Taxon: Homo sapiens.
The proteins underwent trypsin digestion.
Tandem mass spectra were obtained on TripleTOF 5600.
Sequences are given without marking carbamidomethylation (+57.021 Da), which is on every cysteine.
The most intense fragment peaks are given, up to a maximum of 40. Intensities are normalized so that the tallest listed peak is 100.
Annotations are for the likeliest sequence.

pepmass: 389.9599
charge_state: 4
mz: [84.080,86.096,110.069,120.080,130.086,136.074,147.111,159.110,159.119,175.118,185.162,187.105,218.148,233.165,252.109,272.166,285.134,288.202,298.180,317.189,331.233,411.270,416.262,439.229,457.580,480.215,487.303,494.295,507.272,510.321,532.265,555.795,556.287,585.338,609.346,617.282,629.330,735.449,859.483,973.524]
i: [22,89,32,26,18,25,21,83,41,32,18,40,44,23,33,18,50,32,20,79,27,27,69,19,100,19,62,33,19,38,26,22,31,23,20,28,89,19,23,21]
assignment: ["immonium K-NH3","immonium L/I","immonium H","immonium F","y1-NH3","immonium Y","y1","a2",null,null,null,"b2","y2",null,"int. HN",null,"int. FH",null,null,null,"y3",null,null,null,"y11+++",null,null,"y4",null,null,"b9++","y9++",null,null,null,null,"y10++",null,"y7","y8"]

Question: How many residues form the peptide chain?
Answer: 13 residues.

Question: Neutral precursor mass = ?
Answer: First m/z − 1.00728, then × 4: 1555.810 Da.

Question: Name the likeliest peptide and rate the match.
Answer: SVIFHNHLDYLAK (confidence 99%)